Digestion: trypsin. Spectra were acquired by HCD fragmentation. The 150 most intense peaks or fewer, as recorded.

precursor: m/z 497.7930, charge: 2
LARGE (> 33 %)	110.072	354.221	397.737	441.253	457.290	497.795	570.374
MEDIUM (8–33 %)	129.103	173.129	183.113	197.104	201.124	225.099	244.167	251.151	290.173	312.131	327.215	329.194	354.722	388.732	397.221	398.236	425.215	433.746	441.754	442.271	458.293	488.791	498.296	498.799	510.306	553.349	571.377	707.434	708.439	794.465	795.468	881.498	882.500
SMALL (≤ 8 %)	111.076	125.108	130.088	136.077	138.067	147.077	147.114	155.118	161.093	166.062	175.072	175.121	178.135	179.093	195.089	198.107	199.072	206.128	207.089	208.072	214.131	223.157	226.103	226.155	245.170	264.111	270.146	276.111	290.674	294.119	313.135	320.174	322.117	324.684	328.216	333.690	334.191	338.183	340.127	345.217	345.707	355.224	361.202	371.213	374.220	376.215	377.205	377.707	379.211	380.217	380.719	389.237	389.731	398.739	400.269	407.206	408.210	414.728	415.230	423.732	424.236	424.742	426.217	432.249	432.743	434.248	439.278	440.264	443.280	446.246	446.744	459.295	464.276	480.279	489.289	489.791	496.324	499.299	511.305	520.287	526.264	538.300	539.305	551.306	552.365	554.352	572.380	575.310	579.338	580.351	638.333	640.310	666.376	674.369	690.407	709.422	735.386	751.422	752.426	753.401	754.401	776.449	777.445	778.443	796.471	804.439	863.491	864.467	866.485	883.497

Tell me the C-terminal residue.
Residue: lysine (K).

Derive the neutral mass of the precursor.
Neutral mass = 2 × (m/z − 1.00728) = 993.571 Da.

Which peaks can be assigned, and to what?
110.072 [imm H], 111.076 [imm H isotope], 129.103 [y1-H2O], 130.088 [y1-NH3], 147.077 [internal SS-CO], 147.114 [y1], 173.129 [a2], 175.072 [internal SS], 183.113 [b2-H2O], 197.104 [internal SH-CO], 198.107 [internal SH-CO isotope], 201.124 [b2], 207.089 [internal SH-H2O], 214.131 [internal GR], 223.157 [internal HL-CO], 225.099 [internal SH], 226.103 [internal SH isotope], 226.155 [y2-H2O], 244.167 [y2], 245.170 [y2 isotope], 251.151 [internal HL], 270.146 [b3-H2O], 294.119 [internal SSH-H2O], 312.131 [internal SSH], 313.135 [internal SSH isotope], 320.174 [internal SHL-H2O], 327.215 [internal LGR], 328.216 [internal LGR isotope], 338.183 [internal SHL], 345.707 [y6-NH3²⁺], 354.221 [y6²⁺], 354.722 [y6²⁺ isotope], 355.224 [y6²⁺ 2nd isotope], 376.215 [b7²⁺], 388.732 [y7-H2O²⁺], 389.237 [y7-H2O²⁺ isotope], 397.221 [a4], 397.737 [y7²⁺], 398.236 [y7²⁺ isotope], 398.739 [y7²⁺ 2nd isotope], 400.269 [y3], 407.206 [b4-H2O], 408.210 [b4-H2O isotope], 424.742 [b8²⁺], 425.215 [b4], 426.217 [b4 isotope], 432.249 [y8-H2O²⁺], 432.743 [y8-NH3²⁺], 439.278 [y4-H2O], 440.264 [y4-NH3], 441.253 [y8²⁺], 441.754 [y8²⁺ isotope], 457.290 [y4], 458.293 [y4 isotope], 459.295 [y4 2nd isotope], 464.276 [internal HLGR], 488.791 [precursor-H2O²⁺], 489.289 [precursor-H2O²⁺ isotope], 489.791 [precursor-H2O²⁺ 2nd isotope], 497.795 [precursor²⁺], 498.296 [precursor²⁺ isotope], 498.799 [precursor²⁺ 2nd isotope], 499.299 [precursor²⁺ 3rd isotope], 510.306 [a5], 511.305 [a5 isotope], 520.287 [b5-H2O], 538.300 [b5], 539.305 [b5 isotope], 553.349 [y5-NH3], 554.352 [y5-NH3 isotope], 570.374 [y5], 571.377 [y5 isotope], 572.380 [y5 2nd isotope], 690.407 [y6-NH3], 707.434 [y6], 708.439 [y6 isotope], 751.422 [b7], 752.426 [b7 isotope], 776.449 [y7-H2O], 777.445 [y7-NH3], 778.443 [y7-NH3 isotope], 794.465 [y7], 795.468 [y7 isotope], 796.471 [y7 2nd isotope], 863.491 [y8-H2O], 864.467 [y8-NH3], 881.498 [y8], 882.500 [y8 isotope], 883.497 [y8 2nd isotope]

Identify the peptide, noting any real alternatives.
LSSHLGRPK
ID confidence: 99%

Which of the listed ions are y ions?
y1, y2, y3, y4, y5, y6, y7 and y8.

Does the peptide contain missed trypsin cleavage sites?
It has none.

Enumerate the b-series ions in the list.
b2, b4, b5, b7 and b8.

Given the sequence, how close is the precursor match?
The calculated m/z is 497.7933, so the error is -0.5 ppm.